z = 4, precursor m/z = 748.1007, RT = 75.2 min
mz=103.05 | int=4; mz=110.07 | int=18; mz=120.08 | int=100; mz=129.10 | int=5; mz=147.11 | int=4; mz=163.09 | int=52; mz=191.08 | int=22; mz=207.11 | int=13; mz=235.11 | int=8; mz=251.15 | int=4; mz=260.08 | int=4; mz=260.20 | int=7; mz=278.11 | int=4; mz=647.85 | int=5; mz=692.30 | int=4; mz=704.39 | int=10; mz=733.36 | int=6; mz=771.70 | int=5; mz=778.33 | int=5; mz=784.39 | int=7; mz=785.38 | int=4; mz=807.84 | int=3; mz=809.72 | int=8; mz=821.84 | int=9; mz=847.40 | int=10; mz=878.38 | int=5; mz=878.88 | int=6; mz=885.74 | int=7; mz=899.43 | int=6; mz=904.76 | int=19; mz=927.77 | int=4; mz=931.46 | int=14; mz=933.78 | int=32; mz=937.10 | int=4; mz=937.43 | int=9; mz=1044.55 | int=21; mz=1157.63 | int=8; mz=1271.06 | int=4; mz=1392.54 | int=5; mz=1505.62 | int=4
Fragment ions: 110.07 = immonium H; 120.08 = immonium F; 129.10 = y1-H2O; 147.11 = y1; 163.09 = a1; 191.08 = b1; 207.11 = int FS-CO; 235.11 = int FS; 251.15 = int LH; 260.20 = y2; 278.11 = b2; 647.85 = y11++; 704.39 = y12++; 784.39 = y7; 809.72 = y20+++; 904.76 = y23+++; 931.46 = y8; 933.78 = y24+++; 1044.55 = y9; 1157.63 = y10
Putative peptide: (+43.01)-FSGDLDDQTC(+57.02)REDLHILFSNHGEIK
Estimated probability: 99%
Modifications: carbamylation on the N-terminus and carbamidomethylation on C10
Chemical formula: C127H193N37O45S
Mass error: +2.2 ppm
Explained intensity: 77%
Backbone bonds with an ion: 11 of 24
Protein match: Lupus La protein (SSB, P05455)
Protein positions: 236-260
Taxon: Homo sapiens

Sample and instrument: The sample originates from Homo sapiens. Conditions of this sample: extract: whole proteome; method: triplex SILAC (light/medium/heavy), basic reversed-phase fractionation, Q Exactive; silac mix: light DMSO, medium lenalidomide 1 uM, heavy lenalidomide 10 uM; fraction: 05. Digestion was done with trypsin. Acquired with HCD fragmentation.